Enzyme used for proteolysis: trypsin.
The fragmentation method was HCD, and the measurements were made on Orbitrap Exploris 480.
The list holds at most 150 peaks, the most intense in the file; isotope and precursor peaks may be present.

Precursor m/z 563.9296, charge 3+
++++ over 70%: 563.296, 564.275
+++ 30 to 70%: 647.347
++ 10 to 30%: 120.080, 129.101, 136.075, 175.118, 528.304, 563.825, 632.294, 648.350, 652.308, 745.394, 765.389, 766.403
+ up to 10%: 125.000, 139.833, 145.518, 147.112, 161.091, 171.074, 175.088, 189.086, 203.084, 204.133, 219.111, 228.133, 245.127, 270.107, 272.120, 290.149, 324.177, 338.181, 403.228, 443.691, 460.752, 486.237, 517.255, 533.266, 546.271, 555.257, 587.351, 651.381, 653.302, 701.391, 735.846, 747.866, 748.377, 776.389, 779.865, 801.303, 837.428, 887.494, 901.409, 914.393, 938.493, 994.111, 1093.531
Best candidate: MAQEHGM[+15.9949]IEPFVER (prob. 99%)
Modified residues: oxidation on M7
Formula: C72H112N20O23S2
Monoisotopic mass: 1688.7651 Da
Backbone bonds with an ion: 8 of 13
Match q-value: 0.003
Observed mass: 1688.767 Da
Residues the ladder does not order: Q3-H5, G6-M7, P10-F11, V12-E13
Matched peaks: 120.080 F immonium, 175.088 a2, 175.118 y1, 203.084 b2, 324.177 y5²⁺, 403.228 y3, 533.266 y4-NH3, 647.347 y5, 648.350 y5 M+1, 747.866 y13-CH4SO²⁺, 776.389 y6, 779.865 y13²⁺, 801.303 b7, 1093.531 y9